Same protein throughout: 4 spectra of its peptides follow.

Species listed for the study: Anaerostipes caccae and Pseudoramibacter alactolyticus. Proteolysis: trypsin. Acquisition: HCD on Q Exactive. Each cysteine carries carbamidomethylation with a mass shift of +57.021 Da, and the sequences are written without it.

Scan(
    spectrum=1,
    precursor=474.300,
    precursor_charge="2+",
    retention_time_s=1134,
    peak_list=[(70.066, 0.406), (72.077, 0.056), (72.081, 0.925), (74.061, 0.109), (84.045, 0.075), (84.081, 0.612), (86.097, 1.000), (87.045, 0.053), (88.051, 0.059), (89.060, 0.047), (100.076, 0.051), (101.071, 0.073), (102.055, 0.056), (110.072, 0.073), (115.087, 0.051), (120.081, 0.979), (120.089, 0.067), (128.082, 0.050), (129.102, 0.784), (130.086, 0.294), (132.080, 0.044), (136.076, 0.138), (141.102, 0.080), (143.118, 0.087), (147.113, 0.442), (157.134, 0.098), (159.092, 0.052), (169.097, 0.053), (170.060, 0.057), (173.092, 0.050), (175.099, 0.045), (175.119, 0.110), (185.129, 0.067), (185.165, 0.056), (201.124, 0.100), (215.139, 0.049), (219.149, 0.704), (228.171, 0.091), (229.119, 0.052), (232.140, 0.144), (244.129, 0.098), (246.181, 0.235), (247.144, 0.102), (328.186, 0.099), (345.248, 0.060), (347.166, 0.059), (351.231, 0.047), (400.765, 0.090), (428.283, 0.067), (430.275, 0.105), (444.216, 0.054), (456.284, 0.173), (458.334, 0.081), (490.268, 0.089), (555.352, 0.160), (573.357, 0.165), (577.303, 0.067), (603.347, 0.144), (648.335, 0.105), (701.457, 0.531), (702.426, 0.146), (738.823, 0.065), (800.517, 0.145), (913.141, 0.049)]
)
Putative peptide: FVKDIVVK
Confidence: 99%
Lower-ranked matches: none close
Peak identities: y1 = 147.11, y2 = 246.18, y3 = 345.25, y4 = 458.33, y5 = 573.36, y6 = 701.46, y6^2 = 351.23, y7 = 800.52, y7^2 = 400.77, b2 = 247.14, b4 = 490.27, b5 = 603.35, b6 = 702.43, y1-18 = 129.10, y1-17 = 130.09, y2-18 = 228.17, y5-18 = 555.35, a2 = 219.15, internal-DI-28 = 201.12, internal-DI = 229.12, internal-KD = 244.13, internal-DIV = 328.19, internal-VKDI = 456.28, imm(V) = 72.08, imm(K-17) = 84.08, imm(L/I) = 86.10, imm(F) = 120.08

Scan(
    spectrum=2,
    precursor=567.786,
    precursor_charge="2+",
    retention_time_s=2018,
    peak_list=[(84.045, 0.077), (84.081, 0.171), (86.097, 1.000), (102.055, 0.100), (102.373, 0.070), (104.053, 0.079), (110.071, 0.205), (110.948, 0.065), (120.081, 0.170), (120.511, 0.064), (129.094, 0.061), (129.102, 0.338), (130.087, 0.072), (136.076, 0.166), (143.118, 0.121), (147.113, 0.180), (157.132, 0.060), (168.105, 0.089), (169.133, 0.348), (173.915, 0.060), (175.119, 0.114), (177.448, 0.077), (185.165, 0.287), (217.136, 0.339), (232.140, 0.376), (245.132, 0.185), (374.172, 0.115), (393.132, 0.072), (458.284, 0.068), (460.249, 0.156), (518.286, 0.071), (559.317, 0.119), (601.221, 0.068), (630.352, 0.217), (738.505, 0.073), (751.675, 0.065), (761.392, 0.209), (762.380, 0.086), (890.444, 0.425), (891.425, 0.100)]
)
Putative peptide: LMEMAVIDGR
Confidence: 99%
Lower-ranked matches: none close
Peak identities: y1 = 175.12, y2 = 232.14, y4 = 460.25, y5 = 559.32, y6 = 630.35, y7 = 761.39, y8 = 890.44, b2 = 245.13, b3 = 374.17, a2 = 217.14, imm(E-18) = 84.05, imm(L/I) = 86.10, imm(E) = 102.06, imm(M) = 104.05

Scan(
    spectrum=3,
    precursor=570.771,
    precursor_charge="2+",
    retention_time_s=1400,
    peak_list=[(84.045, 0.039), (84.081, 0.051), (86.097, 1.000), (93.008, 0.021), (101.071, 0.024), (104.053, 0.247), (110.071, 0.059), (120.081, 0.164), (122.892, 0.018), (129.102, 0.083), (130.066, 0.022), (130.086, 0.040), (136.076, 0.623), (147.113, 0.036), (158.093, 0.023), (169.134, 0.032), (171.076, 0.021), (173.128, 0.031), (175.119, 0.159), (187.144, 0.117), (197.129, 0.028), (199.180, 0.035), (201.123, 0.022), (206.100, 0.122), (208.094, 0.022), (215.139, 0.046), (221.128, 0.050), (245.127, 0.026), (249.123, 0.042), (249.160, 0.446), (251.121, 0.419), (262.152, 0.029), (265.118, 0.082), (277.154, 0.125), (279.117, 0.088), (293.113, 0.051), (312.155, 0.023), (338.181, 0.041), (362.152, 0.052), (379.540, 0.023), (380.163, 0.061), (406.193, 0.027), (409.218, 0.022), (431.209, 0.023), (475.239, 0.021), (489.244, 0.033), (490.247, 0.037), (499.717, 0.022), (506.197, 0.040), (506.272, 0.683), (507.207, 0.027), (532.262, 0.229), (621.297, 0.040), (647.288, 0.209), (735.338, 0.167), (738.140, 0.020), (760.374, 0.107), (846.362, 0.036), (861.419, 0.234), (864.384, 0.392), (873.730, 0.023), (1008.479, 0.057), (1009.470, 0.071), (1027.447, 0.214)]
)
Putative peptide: IYENDPFSR
Confidence: 99%
Lower-ranked matches: none close
Peak identities: y1 = 175.12, y2 = 262.15, y3 = 409.22, y4 = 506.27, y5 = 621.30, y6 = 735.34, y7 = 864.38, y8 = 1027.45, b2 = 277.15, b3 = 406.19, y1-17 = 158.09, y2-17 = 245.13, y4-17 = 489.24, a2 = 249.16, internal-YE-28 = 265.12, internal-YE = 293.11, imm(E-18) = 84.05, imm(L/I) = 86.10, imm(F) = 120.08, imm(Y) = 136.08

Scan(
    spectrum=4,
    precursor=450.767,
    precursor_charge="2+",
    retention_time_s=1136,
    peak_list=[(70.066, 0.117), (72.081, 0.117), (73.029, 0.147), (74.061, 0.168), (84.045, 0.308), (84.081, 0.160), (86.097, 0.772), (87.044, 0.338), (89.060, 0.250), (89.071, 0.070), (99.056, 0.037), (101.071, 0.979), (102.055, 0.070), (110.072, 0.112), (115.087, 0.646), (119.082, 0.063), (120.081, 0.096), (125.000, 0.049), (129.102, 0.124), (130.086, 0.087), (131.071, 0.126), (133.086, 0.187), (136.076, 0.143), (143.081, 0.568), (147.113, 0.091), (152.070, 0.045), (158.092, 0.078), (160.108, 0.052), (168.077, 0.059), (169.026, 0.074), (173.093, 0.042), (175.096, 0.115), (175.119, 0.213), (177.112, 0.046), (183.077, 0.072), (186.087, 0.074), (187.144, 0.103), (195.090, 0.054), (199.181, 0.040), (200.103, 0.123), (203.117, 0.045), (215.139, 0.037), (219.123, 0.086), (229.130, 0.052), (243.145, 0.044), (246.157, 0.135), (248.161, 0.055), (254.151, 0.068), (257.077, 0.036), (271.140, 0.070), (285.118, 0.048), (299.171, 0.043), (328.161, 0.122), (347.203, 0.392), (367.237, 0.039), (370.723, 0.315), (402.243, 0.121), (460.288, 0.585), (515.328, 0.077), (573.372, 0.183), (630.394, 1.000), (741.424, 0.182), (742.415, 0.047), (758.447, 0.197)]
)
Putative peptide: AAQGILTAR
Confidence: 99%
Lower-ranked matches: none close
Peak identities: y1 = 175.12, y2 = 246.16, y3 = 347.20, y4 = 460.29, y5 = 573.37, y6 = 630.39, y7 = 758.45, b2 = 143.08, b3 = 271.14, b4 = 328.16, y1-17 = 158.09, y2-17 = 229.13, y7-17 = 741.42, y7-18^2 = 370.72, a2 = 115.09, a3 = 243.15, internal-TA = 173.09, internal-QG = 186.09, internal-LT-28 = 187.14, internal-AQ = 200.10, internal-LT = 215.14, internal-QGI = 299.17, imm(T) = 74.06, imm(Q-17) = 84.05, imm(L/I) = 86.10, imm(Q) = 101.07

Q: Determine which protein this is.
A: Pyruvate, phosphate dikinase (ppdK, E6MEY3, Pseudoramibacter alactolyticus).

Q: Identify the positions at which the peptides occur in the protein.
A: AAQGILTAR (450-458), FVKDIVVK (727-734), IYENDPFSR (805-813), LMEMAVIDGR (822-831).

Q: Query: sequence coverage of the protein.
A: 36 of its 886 residues (4%).